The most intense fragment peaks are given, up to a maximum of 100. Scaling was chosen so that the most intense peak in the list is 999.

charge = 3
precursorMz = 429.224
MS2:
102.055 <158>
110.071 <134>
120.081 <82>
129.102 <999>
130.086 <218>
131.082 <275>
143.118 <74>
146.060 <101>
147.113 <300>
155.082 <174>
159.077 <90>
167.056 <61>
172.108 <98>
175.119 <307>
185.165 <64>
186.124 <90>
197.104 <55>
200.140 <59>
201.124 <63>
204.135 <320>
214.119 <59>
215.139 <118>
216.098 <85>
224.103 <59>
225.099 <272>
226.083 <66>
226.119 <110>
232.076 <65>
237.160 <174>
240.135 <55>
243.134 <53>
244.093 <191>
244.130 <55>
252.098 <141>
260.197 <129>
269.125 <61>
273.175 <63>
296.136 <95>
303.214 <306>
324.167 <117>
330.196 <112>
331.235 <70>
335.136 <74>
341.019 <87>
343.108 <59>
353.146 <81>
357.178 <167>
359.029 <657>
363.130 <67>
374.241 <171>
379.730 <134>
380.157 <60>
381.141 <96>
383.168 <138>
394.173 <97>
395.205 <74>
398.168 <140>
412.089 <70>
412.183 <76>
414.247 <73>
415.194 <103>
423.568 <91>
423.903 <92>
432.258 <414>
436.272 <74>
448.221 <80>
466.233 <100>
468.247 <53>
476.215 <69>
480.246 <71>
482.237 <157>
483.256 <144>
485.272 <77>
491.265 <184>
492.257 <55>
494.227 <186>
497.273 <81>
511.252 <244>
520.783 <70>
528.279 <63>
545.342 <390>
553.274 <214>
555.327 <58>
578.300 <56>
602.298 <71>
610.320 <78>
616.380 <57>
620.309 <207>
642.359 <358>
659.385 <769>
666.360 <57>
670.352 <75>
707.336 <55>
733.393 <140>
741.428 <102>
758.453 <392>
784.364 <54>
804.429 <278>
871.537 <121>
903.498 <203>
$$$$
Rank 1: SASHVALEC(cam)ALK
Reliability: confident
Could also be: nothing close
Formula: C54H92N16O18S; Calculated monoisotopic mass: 1284.6496 Da; Explained intensity: 30%; Neutral mass: 1284.650 Da
Annotation: 147.113 y1; 260.197 y2; 331.235 y3; 491.265 y4; 620.309 y5; 733.393 y6; 804.429 y7; 903.498 y8; 520.783 y9^2; 159.077 b2; 383.168 b4; 482.237 b5; 553.274 b6; 666.360 b7; 129.102 y1-H2O; 130.086 y1-NH3; 602.298 y5-H2O; 131.082 a2; 296.136 int(ASH); 324.167 int(SHV); 395.205 int(ASHV); 102.055 imm E; 110.071 imm H

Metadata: Sample origin: Borreliella burgdorferi. Experimental condition: run type: fraction series; strain: B31-5A4; extract: total proteome, high pH reversed-phase fractionation; fraction: fraction 13.